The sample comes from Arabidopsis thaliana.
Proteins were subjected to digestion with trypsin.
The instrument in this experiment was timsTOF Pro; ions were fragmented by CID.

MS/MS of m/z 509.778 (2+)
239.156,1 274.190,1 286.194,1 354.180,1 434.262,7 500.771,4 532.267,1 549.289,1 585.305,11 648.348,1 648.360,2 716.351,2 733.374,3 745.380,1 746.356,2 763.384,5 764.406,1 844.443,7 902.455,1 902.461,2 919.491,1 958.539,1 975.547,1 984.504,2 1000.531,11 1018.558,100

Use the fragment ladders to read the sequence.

From precursor m/z 509.778 and charge 2+, the neutral mass comes to 1017.541 Da.

From a start of water plus a proton (19.018), the y ions read from the C-terminal end:
y? 434.262: +415.244 = an unread stretch
y? 549.289: +115.027 = D
y? 648.348: +99.059 = V
y? 763.384: +115.036 = D
y? 919.491: +156.107 = R
Taking the last y ion from MH+ leaves 99.06 = V

b series, reading in from the N-terminus, initial value a proton (1.007):
b? 585.305: +584.298 = an unread stretch
b? 716.351: +131.046 = M
b? 844.443: +128.092 = K
Whole peptide (MH+, less water) minus the last b ion: 156.10 = R

Answer: the peptide is VRDVDMKR, with calculated mass 1017.539 Da.

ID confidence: 0.99
Matched peaks:
y3	434.262
y4	549.289
y5	648.348
y6	763.384
y7	919.491
b5	585.305
b6	716.351
b7	844.443
y2-NH3	286.194
y4-NH3	532.267
y6-H2O	745.380
y6-NH3	746.356
y7-NH3	902.455
b2-NH3	239.156
b3-NH3	354.180
prec-H2O²⁺	500.771
prec	1018.558